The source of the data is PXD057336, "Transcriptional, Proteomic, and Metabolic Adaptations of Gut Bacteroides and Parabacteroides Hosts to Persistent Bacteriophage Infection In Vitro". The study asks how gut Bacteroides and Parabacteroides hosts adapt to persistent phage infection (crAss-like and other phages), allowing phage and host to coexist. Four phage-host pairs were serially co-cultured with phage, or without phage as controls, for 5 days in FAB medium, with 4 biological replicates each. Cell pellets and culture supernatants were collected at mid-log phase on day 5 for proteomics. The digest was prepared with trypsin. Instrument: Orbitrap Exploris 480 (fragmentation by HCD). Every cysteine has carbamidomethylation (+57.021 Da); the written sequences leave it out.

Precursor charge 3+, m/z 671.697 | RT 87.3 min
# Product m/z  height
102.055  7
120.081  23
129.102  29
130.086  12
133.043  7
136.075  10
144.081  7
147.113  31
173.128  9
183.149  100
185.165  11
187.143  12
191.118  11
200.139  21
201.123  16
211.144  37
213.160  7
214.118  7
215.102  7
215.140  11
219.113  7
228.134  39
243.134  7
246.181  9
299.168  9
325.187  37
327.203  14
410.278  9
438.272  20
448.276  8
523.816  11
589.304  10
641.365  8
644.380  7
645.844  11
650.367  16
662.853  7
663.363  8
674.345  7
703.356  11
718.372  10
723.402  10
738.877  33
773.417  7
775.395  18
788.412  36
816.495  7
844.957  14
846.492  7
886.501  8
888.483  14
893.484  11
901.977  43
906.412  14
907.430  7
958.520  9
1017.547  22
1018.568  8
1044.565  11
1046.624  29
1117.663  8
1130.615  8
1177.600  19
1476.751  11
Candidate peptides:
  PINLVADICGNGKNVTTVK, probability 99%
Modified residues: only the fixed ones
Elemental formula: C86H149N25O28S
Backbone bonds with an ion: 11 of 18
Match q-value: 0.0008
Peptide ends: one end was not made by the enzyme
Residues the ladder does not order: C9-V15
Peak identities:
m/z 129.10: y1-H2O
m/z 130.09: y1-NH3
m/z 133.04: immonium C(cam)
m/z 147.11: y1
m/z 173.13: VT-CO internal
m/z 183.15: a2
m/z 185.17: LV-CO internal
m/z 200.14: IN-CO internal
m/z 201.12: VT internal
m/z 211.14: b2
m/z 213.16: LV internal
m/z 214.12: NV internal
m/z 228.13: IN internal
m/z 246.18: y2
m/z 325.19: b3
m/z 327.20: NLV internal
m/z 410.28: a4
m/z 438.27: b4
m/z 448.28: y4
m/z 589.30: y11++
m/z 645.84: y12++
m/z 703.36: y13++
m/z 723.40: b7
m/z 738.88: y14++
m/z 788.41: y15++
m/z 844.96: y16++
m/z 901.98: y17++
m/z 958.52: y18++
m/z 1177.60: y11
m/z 1476.75: y14